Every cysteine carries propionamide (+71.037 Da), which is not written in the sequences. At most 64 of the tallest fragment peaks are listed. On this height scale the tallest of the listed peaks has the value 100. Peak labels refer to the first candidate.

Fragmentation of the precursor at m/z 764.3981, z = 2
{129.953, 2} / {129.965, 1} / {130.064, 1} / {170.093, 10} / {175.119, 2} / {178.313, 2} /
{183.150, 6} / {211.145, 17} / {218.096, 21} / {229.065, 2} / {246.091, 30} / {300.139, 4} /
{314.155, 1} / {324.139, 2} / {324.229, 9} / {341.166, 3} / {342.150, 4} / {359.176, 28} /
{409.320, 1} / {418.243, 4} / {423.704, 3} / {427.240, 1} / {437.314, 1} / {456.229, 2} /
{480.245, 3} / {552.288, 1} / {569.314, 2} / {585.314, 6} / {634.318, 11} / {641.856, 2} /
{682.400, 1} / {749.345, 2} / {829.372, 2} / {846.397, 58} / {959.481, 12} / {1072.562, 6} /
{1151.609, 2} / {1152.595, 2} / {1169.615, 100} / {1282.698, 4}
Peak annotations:
m/z 175.119: y(1)
m/z 418.243: y(4)
m/z 634.318: y(6)
m/z 749.345: y(7)
m/z 846.397: y(8)
m/z 423.704: y(8) 2+
m/z 959.481: y(9)
m/z 480.245: y(9) 2+
m/z 1072.562: y(10)
m/z 1169.615: y(11)
m/z 585.314: y(11) 2+
m/z 1282.698: y(12)
m/z 641.856: y(12) 2+
m/z 246.091: b(2)
m/z 359.176: b(3)
m/z 456.229: b(4)
m/z 569.314: b(5)
m/z 682.400: b(6)
m/z 829.372: y(8)-NH3
m/z 1151.609: y(11)-H2O
m/z 1152.595: y(11)-NH3
m/z 229.065: b(2)-NH3
m/z 341.166: b(3)-H2O
m/z 342.150: b(3)-NH3
m/z 552.288: b(5)-NH3
m/z 218.096: a(2)
m/z 183.150: int. LP-CO
m/z 211.145: int. LP
m/z 324.229: int. LPL
m/z 437.314: int. LPLL
Matches:
1) NMLPLLPDSEGSVR: 0.99
Matched intensity: 93%
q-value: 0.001
Cleavage: one end was not made by the enzyme
Order not shown by the fragments: N1-M2, S9-E10, G11-V13

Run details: The study asks how the meiotic recombinase DMC1 of Arabidopsis is ubiquitinated and degraded. Recombinant DMC1 expressed in and purified from E. coli was ubiquitinated in vitro and analysed by LC-MS/MS to map ubiquitinated lysines. In vitro ubiquitinated recombinant DMC1 reduced with DTT, alkylated with acrylamide, FASP trypsin digestion; nanoLC (EASY-nLC 1200, C18) on Orbitrap Fusion Lumos, data-dependent HCD MS/MS. Experimental condition: organism: Arabidopsis thaliana; material: recombinant DMC1 protein purified from Escherichia coli; treatment: in vitro ubiquitination assay. Peptides were produced with trypsin as the protease. Mass spectrometer: Orbitrap Fusion Lumos.